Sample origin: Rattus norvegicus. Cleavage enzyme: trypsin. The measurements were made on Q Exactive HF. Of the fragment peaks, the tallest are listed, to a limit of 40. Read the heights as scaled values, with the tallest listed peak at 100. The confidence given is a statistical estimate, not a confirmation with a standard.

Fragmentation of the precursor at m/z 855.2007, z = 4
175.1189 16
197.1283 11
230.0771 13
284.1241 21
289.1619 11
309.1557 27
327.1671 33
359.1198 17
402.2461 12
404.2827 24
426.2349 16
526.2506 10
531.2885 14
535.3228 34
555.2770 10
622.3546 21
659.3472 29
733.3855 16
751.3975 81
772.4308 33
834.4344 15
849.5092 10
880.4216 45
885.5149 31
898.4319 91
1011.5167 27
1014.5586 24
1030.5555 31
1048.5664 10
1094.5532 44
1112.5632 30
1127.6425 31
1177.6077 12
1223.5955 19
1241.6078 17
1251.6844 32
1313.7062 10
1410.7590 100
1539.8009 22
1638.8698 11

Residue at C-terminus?
That is arginine (R).

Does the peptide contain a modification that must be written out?
Yes. What should be reported: a TMTpro tag on the N-terminus and oxidation on M5.

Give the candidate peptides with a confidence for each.
(+304.21)-VMSEM(+15.99)LTELVPTQVEPADLELLQELNR [99%]

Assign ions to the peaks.
y1+ (175.1189) | internal VP (197.1283) | internal PAD (284.1241) | y2+ (289.1619) | internal PTQ-H2O (309.1557) | internal PTQ (327.1671) | y3+ (402.2461) | b1+ (404.2827) | internal VPTQ (426.2349) | internal PADLE (526.2506) | y4+ (531.2885) | b2+ (535.3228) | internal PTQVE (555.2770) | b3+ (622.3546) | y5+ (659.3472) | b4-H2O+ (733.3855) | b4+ (751.3975) | y6+ (772.4308) | b5-CH4SO+ (834.4344) | b5-H2O+ (880.4216) | y7+ (885.5149) | b5+ (898.4319) | b6+ (1011.5167) | y8+ (1014.5586) | b7-CH4SO+ (1048.5664) | b7-H2O+ (1094.5532) | b7+ (1112.5632) | y9+ (1127.6425) | b8-CH4SO+ (1177.6077) | b8-H2O+ (1223.5955) | b8+ (1241.6078) | y22-H2O++ (1251.6844) | y11+ (1313.7062) | y12+ (1410.7590) | y13+ (1539.8009) | y14+ (1638.8698)